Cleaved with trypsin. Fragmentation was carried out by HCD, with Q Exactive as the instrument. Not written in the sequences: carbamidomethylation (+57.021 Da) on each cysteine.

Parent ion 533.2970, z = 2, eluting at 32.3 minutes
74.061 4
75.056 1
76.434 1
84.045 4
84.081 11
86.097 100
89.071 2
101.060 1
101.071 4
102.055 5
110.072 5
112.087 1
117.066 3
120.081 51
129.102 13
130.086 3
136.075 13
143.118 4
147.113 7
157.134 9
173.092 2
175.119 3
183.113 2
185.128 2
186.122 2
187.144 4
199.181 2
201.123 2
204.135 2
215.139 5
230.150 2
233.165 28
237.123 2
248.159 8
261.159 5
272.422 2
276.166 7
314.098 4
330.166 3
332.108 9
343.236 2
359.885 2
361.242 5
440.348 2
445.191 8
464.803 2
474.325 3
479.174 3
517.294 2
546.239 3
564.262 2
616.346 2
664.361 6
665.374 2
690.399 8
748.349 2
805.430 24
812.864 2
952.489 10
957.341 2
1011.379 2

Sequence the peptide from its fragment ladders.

The precursor has m/z 533.2970 and charge 2+, which gives a neutral mass of 1064.579 Da.

y series, C-terminal end first, starting from the mass of water plus a proton (19.018):
y1 147.113: +128.095 = K
y2 248.159: +101.046 = T
y3 361.242: +113.083 = L/I
y4 474.325: +113.083 = L/I
y6 690.399: +216.074 = a gap consistent with D + T, or E + S
y7 805.430: +115.031 = D
y8 952.489: +147.059 = F
From the last y ion to the whole peptide (MH+): 113.10 = L/I

Reading, N- to C-terminus: LFD[216.074]LLTK (unresolved stretches are given as masses). I and L are not distinguished.

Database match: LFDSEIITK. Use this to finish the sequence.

Gap 216.074 -> SE (216.075)
Peptide mass: 1064.575 Da (calculated).

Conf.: secure
Peak annotations: 74.061 is Imm-T, 84.045 is Imm-E-H2O, 84.081 is Imm-K-NH3, 86.097 is Imm-L/I, 102.055 is Imm-E, 120.081 is Imm-F, 129.102 is y1-H2O, 130.086 is y1-NH3, 147.113 is y1, 187.144 is int. IT-CO, 215.139 is int. IT, 230.150 is y2-H2O, 233.165 is a2, 248.159 is y2, 261.159 is b2, 314.098 is int. DSE-H2O, 330.166 is int. SEI, 332.108 is int. DSE, 343.236 is y3-H2O, 361.242 is y3, 445.191 is int. DSEI, 474.325 is y4, 479.174 is int. FDSE, 690.399 is y6, 805.430 is y7, 952.489 is y8